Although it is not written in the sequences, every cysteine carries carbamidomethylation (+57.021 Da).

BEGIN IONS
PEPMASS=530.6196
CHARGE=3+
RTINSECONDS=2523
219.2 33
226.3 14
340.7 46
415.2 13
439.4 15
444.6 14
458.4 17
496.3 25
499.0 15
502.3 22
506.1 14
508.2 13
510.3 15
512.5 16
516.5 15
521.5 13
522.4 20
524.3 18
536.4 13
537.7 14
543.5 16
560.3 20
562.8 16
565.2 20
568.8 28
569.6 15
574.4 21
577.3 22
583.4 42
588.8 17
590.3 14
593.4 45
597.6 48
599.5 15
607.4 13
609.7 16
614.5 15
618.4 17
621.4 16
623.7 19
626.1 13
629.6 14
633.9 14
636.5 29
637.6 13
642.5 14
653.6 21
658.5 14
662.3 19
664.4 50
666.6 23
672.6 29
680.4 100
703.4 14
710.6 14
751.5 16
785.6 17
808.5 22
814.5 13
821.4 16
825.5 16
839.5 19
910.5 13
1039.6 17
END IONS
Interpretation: FVPKPAAAGAPSSFSR
Estimated probability: 99%
Modified residues: none | Precursor error: +0.5 ppm | Share of listed intensity explained: 26% | Bonds covered: 6 of 15 | Protein: Zyxin (ZYX, A0A6J0VI19) | Species: Pogona vitticeps | Neutral mass: 1588.837 Da | Stretches of unproven order: F1-V2, P3-A8, S13-R16
Fragment ions: 680.4 [y6], 340.7 [y6(2+)], 583.4 [y5], 219.2 [a2], 672.6 [y14(2+)], 496.3 [y4], 808.5 [y8], 839.5 [b9], 751.5 [y7], 910.5 [b10]

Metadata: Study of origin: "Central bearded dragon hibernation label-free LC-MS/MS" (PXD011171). Sample source (organism): Pogona vitticeps. Digestion of the proteins employed trypsin. Analysis was carried out on Orbitrap Fusion Lumos. Fragment masses are of low resolution, good to about 0.5 m/z.